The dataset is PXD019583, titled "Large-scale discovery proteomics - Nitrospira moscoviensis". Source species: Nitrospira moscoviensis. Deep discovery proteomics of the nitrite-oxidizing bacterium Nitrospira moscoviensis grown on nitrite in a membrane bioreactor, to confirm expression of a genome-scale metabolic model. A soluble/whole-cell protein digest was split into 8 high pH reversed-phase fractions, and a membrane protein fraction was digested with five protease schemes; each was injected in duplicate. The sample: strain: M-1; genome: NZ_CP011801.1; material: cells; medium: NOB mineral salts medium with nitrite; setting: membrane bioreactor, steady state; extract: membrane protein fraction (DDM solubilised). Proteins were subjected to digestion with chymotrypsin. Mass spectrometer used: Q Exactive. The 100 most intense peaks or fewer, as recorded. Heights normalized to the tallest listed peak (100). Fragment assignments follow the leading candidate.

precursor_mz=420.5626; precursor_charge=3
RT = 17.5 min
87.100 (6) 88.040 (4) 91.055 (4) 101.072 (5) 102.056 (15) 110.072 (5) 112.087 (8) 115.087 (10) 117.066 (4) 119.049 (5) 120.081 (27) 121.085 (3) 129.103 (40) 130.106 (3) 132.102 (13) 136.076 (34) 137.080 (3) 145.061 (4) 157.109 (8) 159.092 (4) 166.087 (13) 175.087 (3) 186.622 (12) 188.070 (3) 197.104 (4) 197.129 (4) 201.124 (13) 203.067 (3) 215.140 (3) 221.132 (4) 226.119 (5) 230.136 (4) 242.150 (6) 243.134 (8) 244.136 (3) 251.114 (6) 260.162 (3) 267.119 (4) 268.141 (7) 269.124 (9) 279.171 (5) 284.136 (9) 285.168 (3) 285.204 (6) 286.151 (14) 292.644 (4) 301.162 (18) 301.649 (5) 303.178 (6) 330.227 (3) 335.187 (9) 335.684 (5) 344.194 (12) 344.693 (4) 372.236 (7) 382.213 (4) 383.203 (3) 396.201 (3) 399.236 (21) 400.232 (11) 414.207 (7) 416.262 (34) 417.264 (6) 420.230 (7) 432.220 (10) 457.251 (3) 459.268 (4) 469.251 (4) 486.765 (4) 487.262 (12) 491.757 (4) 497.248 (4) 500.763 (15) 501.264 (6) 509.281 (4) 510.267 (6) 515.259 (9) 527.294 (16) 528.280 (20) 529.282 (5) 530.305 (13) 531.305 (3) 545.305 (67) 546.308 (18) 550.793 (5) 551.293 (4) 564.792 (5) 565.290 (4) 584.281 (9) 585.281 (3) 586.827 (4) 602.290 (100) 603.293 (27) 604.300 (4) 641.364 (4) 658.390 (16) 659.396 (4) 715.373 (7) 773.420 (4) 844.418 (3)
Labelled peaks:
y1	132.10
y2	260.16
y3	416.26
y4	545.31
y5	658.39
y6	773.42
y10²⁺	586.83
b2	145.06
b3	301.16
b4	400.23
b5	487.26
b6	602.29
b6²⁺	301.65
b7	715.37
b8	844.42
b9²⁺	500.76
b10²⁺	564.79
y2-H2O	242.15
y2-NH3	243.13
y3-NH3	399.24
y4-H2O	527.29
y4-NH3	528.28
y5-NH3	641.36
b3-NH3	284.14
b4-NH3	383.20
b5-H2O	469.25
b6-H2O	584.28
b6-H2O²⁺	292.64
b9-H2O²⁺	491.76
a2	117.07
a4	372.24
a5	459.27
internal-SD	203.07
internal-ER-H2O	268.14
internal-RQ	285.17
internal-ER	286.15
internal-ERQ-H2O	396.20
internal-ERQ	414.21
immonium D	88.04
immonium Q	101.07
immonium E	102.06
immonium R-NH3	112.09
y2-NH3+i	244.14
y3+i	417.26
b9²⁺+i	501.26
y4-NH3+i	529.28
y4+i	546.31
b10²⁺+i	565.29
b6-H2O+i	585.28
b6+i	603.29
b6+2i	604.30
y5+i	659.40
Assignment: SGRVSDLERQL (almost certain)
PTMs: none
Molecular formula: C51H90N18O19
Monoisotopic mass: 1258.6630 Da
Protein's organism: Nitrospira moscoviensis
Order not shown by the fragments: none